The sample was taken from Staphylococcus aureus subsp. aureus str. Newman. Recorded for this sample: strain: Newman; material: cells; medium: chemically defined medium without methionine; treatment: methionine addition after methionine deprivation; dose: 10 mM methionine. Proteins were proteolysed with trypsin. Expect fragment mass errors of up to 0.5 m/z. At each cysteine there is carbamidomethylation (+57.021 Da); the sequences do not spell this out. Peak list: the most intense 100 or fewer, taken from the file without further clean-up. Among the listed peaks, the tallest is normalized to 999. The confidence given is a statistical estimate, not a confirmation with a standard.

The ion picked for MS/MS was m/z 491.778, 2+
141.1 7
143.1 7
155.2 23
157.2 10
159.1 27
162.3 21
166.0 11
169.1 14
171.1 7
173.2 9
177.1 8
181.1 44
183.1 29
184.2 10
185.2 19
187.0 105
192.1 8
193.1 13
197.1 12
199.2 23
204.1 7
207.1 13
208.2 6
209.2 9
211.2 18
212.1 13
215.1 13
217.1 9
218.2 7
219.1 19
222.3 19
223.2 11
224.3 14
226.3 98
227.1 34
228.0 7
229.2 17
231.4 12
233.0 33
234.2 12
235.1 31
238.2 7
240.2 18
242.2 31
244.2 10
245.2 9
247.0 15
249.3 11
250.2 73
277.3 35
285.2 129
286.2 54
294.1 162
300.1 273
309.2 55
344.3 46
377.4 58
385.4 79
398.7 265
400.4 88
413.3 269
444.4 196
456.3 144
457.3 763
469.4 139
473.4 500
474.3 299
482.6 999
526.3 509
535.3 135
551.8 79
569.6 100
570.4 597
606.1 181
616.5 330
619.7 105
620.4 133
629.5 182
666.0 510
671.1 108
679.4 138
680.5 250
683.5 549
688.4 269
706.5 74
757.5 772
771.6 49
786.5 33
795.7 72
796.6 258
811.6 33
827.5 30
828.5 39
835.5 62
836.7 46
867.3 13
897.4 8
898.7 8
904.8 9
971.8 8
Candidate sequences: {"GEIILGNMK(+8)": 0.99}
Modified residues: a heavy SILAC label on K9
Monoisotopic mass: 981.5409 Da
Backbone bonds with an ion: 6 of 8
Protein: tRNA uridine 5-carboxymethylaminomethyl modification enzyme MnmG (mnmG, A6QKK1)
Position in protein: 159-167
Protein's organism: Staphylococcus aureus
Precursor neutral mass: 981.541 Da
Labelled peaks: y1 (155.2), a2 (159.1), b2 (187.0), b3 (300.1), a4 (385.4), y7++ (398.7), y3 (400.4), b4 (413.3), y4 (457.3), p-H2O++ (482.6), b5 (526.3), y5 (570.4), b7-H2O (679.4), b7-NH3 (680.5), y6 (683.5), y7 (796.6), b8-NH3 (811.6), b8 (828.5)